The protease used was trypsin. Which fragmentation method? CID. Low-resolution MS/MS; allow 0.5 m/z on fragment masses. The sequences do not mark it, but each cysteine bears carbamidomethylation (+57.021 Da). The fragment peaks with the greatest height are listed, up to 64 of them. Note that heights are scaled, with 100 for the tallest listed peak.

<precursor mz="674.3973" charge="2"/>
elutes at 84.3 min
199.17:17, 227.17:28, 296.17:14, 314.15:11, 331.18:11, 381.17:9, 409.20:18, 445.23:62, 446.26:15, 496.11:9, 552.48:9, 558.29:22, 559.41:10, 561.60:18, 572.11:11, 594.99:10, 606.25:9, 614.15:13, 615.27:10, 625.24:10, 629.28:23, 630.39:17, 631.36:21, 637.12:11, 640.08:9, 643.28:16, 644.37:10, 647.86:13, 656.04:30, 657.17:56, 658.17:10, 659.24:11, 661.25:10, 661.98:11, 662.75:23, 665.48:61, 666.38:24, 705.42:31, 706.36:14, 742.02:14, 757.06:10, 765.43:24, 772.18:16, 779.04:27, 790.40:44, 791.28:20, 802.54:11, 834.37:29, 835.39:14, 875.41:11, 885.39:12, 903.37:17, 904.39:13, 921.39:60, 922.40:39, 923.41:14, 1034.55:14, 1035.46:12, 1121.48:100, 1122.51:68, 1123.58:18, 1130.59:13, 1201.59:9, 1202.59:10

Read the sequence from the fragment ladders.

For precursor m/z 674.3973 and charge 2+: neutral mass 1346.780 Da.

From a start of water plus a proton (19.018), the y ions read from the C-terminal end:
y 331.18: +312.16 = perhaps R + R
y 445.23: +114.05 = N
y 558.29: +113.06 = L/I
y 705.42: +147.13 = F
y 834.37: +128.95 = E
y 921.39: +87.02 = S
y 1034.55: +113.16 = L/I
y 1121.48: +86.93 = S
From: last y ion; to: whole peptide (MH+); difference: 226.31 = a gap (could be E + P, or L/I + L/I, in either order)

b series, read from the N-terminus, beginning at a proton (1.007):
b2 227.17: +226.16 = a gap (could be E + P, or L/I + L/I, in either order)
b3 314.15: +86.98 = S
b 643.28: +329.13 = an unassigned stretch
b 790.40: +147.12 = F
b 903.37: +112.97 = L/I
b 1130.59: +227.22 = a gap (could be A + R, or K/Q + V, or L/I + N, in either order)
b 1201.59: +71.00 = A
Whole peptide (MH+, less water) minus the last b ion: 128.19 = K/Q

From b 1130.59, y 331.18 and the neutral mass: 112.98 = L/I

What the steps support is {226.16}SLSEFLNLA(K/Q); they leave the rest open. Read L as L or I.

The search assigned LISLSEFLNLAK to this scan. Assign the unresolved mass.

226.16 Da is LI, whose residues add up to 226.168.
Whole peptide: calculated 1346.781 Da, measured 1346.780.

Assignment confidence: firm
Annotated peaks: 199.17 [a2]; 227.17 [b2]; 296.17 [b3-H2O]; 314.15 [b3]; 331.18 [y3]; 409.20 [b4-H2O]; 445.23 [y4]; 446.26 [y4 13C]; 558.29 [y5]; 559.41 [y5 13C]; 625.24 [b6-H2O]; 643.28 [b6]; 665.48 [parent-H2O^2+]; 705.42 [y6]; 706.36 [y6 13C]; 790.40 [b7]; 791.28 [b7 13C]; 834.37 [y7]; 835.39 [y7 13C]; 885.39 [b8-H2O]; 903.37 [b8]; 921.39 [y8]; 922.40 [y8 13C]; 1034.55 [y9]; 1121.48 [y10]; 1122.51 [y10 13C]; 1130.59 [b10]; 1201.59 [b11]